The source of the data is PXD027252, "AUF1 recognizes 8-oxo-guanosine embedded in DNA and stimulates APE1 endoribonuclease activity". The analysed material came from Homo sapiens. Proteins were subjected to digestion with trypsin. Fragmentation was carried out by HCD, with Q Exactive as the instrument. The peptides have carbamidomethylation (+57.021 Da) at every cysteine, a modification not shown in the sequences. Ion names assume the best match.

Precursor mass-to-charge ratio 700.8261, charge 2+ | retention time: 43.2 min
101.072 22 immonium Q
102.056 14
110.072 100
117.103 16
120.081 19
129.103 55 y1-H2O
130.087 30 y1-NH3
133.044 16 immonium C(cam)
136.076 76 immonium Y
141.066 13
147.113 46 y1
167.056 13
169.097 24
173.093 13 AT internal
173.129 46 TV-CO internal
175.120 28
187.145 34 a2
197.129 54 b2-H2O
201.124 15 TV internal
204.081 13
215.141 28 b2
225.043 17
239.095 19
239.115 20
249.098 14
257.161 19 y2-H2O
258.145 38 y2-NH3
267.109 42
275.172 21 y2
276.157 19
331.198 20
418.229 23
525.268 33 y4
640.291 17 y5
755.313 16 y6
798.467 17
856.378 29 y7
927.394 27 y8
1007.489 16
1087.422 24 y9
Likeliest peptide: ITVCATDDSYQK
Certainty: very strong
Modifications: only the fixed ones
Intensity explained: 59%
Backbone bonds with an ion: 9 of 11
Organism: Homo sapiens
Precursor neutral mass: 1399.638 Da